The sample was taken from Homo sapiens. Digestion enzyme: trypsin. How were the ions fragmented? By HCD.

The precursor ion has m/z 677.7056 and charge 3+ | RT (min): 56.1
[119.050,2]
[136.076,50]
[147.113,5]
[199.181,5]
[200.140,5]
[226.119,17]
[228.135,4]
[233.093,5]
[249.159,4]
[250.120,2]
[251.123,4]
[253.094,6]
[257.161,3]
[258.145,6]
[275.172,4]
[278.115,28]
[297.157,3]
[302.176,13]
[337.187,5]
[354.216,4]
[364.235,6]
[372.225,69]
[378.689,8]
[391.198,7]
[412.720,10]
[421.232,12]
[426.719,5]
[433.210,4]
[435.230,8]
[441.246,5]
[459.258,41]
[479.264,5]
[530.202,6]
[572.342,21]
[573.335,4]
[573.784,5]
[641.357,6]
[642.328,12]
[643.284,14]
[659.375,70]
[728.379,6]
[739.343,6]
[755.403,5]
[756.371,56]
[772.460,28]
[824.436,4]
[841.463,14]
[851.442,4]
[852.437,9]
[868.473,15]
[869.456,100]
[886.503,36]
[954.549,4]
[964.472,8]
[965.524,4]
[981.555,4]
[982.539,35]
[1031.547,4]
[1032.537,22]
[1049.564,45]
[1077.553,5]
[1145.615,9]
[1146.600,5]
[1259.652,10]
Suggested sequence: LIHN[+0.9840]YNLIYNLSLSPQK 99%
Backbone bonds with an ion: 14 of 16
Source protein: Uncharacterized protein C1orf87 (C1orf87, Q8N0U7)
Organism: Homo sapiens
Measured neutral mass: 2030.095 Da
Residues the ladder does not order: L1-H3
Ions assigned:
[119.050,2] = ?
[136.076,50] = immonium Y
[147.113,5] = y1
[199.181,5] = a2
[200.140,5] = int. NL-CO
[226.119,17] = int. PQ
[228.135,4] = int. NL
[233.093,5] = ?
[249.159,4] = ?
[250.120,2] = int. YN-CO
[251.123,4] = ?
[253.094,6] = int. HN[+0.9840]
[257.161,3] = y2-H2O
[258.145,6] = y2-NH3
[275.172,4] = y2
[278.115,28] = int. YN
[297.157,3] = ?
[302.176,13] = ?
[337.187,5] = ?
[354.216,4] = y3-H2O
[364.235,6] = b3
[372.225,69] = y3
[378.689,8] = b6++
[391.198,7] = int. YNL
[412.720,10] = ?
[421.232,12] = ?
[426.719,5] = b7-NH3++
[433.210,4] = ?
[435.230,8] = b7++
[441.246,5] = y4-H2O
[459.258,41] = y4
[479.264,5] = b4
[530.202,6] = int. HN[+0.9840]YN
[572.342,21] = y5
[573.335,4] = ?
[573.784,5] = ?
[641.357,6] = ?
[642.328,12] = b5
[643.284,14] = ?
[659.375,70] = y6
[728.379,6] = a6
[739.343,6] = b6-NH3
[755.403,5] = ?
[756.371,56] = b6
[772.460,28] = y7
[824.436,4] = ?
[841.463,14] = a7
[851.442,4] = b7-H2O
[852.437,9] = ?
[868.473,15] = ?
[869.456,100] = b7
[886.503,36] = y8
[954.549,4] = a8
[964.472,8] = ?
[965.524,4] = ?
[981.555,4] = ?
[982.539,35] = b8
[1031.547,4] = y9-H2O
[1032.537,22] = y9-NH3
[1049.564,45] = y9
[1077.553,5] = ?
[1145.615,9] = ?
[1146.600,5] = ?
[1259.652,10] = b10